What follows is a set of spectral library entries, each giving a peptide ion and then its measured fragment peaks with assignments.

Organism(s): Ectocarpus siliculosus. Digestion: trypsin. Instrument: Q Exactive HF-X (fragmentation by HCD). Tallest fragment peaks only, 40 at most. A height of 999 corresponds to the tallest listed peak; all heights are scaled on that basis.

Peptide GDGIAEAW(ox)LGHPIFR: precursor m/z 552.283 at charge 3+
120.081 316 imm(F)
123.117 542
127.050 243
129.102 215
136.076 205
141.102 146
143.094 262
143.118 497
145.049 148
147.113 145
171.113 143
173.056 326 b2
173.092 187
175.087 681
175.119 300 y1
184.133 156
185.165 300
201.087 277
202.108 919
229.093 158
230.077 347 b3
240.135 139
274.119 221
284.186 258
284.683 329
297.156 931
315.166 273
322.187 133 y2
384.734 139
474.198 161 internal AEAW(ox)
478.268 148
485.286 284
521.285 189 y8^2
532.325 999 y4
556.804 266 y9^2
621.326 142 y10^2
656.844 456 y11^2
669.384 288 y5
726.405 895 y6
839.488 484 y7
Probability correct: 90%

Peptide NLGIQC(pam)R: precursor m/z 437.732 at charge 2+
70.066 196
72.081 201
84.081 115
86.097 999 imm(L/I)
88.040 161
102.055 200
110.072 72
115.087 194
120.081 271
129.102 219
130.086 60
136.076 227
143.082 640
143.118 56
147.113 100
155.082 58
155.118 84
166.086 111
175.119 302 y1
183.113 145
185.165 230
199.180 159
200.139 665 a2
201.087 130
210.026 155
216.185 60
228.134 169 b2
231.113 76
249.160 51
272.124 154
277.118 623
285.156 50 b3
295.130 50
349.166 54 y2
366.547 63
477.224 118 y3
500.790 56
549.315 114
590.309 57 y4
647.329 390 y5
Probability correct: 90%

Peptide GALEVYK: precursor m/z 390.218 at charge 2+
70.066 67
72.082 130 imm(V)
84.045 33 imm(E-18)
84.081 145 imm(K-17)
86.097 999 imm(L/I)
101.072 510 a2
102.055 45 imm(E)
120.081 123
123.117 34
129.066 278 b2
129.103 274 y1-18
130.087 124 y1-17
136.076 183 imm(Y)
143.118 258
146.118 73
147.113 342 y1
157.134 98 internal AL-28
158.092 70
159.114 32
171.113 53
175.119 140
185.129 60 internal AL
197.129 38
201.124 53 internal EV-28
215.139 88 internal LE-28
215.613 49
229.117 46 internal EV
235.144 37
242.150 48 b3
243.134 184 internal LE
292.165 42 y2-18
310.176 316 y2
326.190 63 y5^2
333.194 35
342.203 97 internal LEV
409.245 171 y3
520.280 86 y4-18
538.288 254 y4
609.274 41
651.373 138 y5
Probability correct: 98%

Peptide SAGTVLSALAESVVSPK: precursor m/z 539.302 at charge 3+
120.081 604
123.117 470
129.102 238 y1-18
131.081 659 a2
136.076 196
143.094 183
147.113 284 y1
157.133 190
159.077 387 b2
175.119 155
201.087 213 internal AE
202.107 748
216.123 195
240.134 169
244.165 759 y2
284.185 172
284.683 325
299.061 240
299.135 184 b4-18
300.061 376
301.059 596
302.273 141
331.197 925 y3
398.203 357 b5-18
416.216 145 b5
418.035 233
430.266 333 y4
485.292 229
511.287 149 b6-18
529.341 189
543.321 159
598.320 172 b7-18
616.366 717 y6
651.341 171
669.357 261 b8-18
687.371 192 b8
727.393 157 y7-18
745.407 757 y7
816.445 999 y8
1087.585 174
Probability correct: 99%